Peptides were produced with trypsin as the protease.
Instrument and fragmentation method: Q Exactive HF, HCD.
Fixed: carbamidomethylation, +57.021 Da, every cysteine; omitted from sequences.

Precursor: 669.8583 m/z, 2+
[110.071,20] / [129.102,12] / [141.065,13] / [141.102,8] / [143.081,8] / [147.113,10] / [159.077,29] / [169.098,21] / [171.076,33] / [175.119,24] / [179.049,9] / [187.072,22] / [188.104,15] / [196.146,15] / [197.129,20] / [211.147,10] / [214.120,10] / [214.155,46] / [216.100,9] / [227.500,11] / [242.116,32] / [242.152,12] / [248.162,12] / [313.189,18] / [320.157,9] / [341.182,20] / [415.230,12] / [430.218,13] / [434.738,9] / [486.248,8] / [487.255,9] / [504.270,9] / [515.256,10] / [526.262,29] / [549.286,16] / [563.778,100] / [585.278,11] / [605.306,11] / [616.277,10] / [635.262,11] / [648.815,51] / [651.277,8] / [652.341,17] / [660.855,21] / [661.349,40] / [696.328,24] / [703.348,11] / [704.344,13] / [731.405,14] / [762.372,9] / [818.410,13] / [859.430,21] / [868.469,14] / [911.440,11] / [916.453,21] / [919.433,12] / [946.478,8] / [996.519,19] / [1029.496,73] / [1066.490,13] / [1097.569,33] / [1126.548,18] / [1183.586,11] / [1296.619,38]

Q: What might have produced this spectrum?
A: QITGAHNLQQTK, 99%

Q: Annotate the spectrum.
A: [(110.071, "Imm-H"), (129.102, "y1-18"), (147.113, "y1"), (214.155, "a2"), (242.152, "b2"), (248.162, "y2"), (434.738, "y7^2+"), (487.255, "y4-17"), (504.270, "y4"), (549.286, "y10^2+"), (660.855, "p-18^2+"), (661.349, "p-17^2+"), (704.344, "b7-18"), (731.405, "y6"), (818.410, "b8-17"), (868.469, "y7"), (946.478, "b9-17"), (996.519, "y9"), (1097.569, "y10")]